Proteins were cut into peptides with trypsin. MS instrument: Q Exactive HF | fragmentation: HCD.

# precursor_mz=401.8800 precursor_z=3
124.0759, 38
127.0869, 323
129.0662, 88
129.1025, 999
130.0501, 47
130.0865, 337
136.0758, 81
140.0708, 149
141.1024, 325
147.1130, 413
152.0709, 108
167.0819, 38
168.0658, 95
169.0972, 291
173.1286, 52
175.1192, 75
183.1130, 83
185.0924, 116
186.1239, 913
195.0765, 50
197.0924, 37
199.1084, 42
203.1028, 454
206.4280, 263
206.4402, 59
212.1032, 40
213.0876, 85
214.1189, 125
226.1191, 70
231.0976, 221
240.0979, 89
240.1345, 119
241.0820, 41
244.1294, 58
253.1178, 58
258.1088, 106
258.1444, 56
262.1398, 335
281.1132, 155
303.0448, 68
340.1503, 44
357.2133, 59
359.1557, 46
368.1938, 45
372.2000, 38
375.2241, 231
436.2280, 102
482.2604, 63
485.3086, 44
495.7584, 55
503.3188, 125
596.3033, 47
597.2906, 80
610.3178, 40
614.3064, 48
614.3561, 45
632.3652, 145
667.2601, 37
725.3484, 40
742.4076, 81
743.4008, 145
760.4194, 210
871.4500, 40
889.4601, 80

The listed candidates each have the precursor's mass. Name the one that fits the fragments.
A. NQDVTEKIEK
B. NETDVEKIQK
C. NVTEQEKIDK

The peptide is NVTEQEKIDK (C). Looking at matched b and y ions, we get 1 for A, 1 for B and 9 for C.

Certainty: 99%
Fragment annotation:
129.1025  y1-H2O
186.1239  a2
203.1028  int(TE-CO)
147.1130  y1
130.0865  y1-NH3
262.1398  y2
375.2241  y3
231.0976  int(TE)
760.4194  y6
743.4008  y6-NH3
632.3652  y5
214.1189  b2
503.3188  y4
240.1345  int(EK-H2O)
258.1088  int(EQ)
436.2280  y7-H2O++
240.0979  int(EQ-H2O)
213.0876  int(TE-H2O)
742.4076  y6-H2O
889.4601  y7
357.2133  y3-H2O
244.1294  y2-H2O
258.1444  int(EK)
495.7584  y8++
359.1557  int(TEQ)
614.3561  y5-H2O
485.3086  y4-H2O
871.4500  y7-H2O
372.2000  y6-NH3++
197.0924  b2-NH3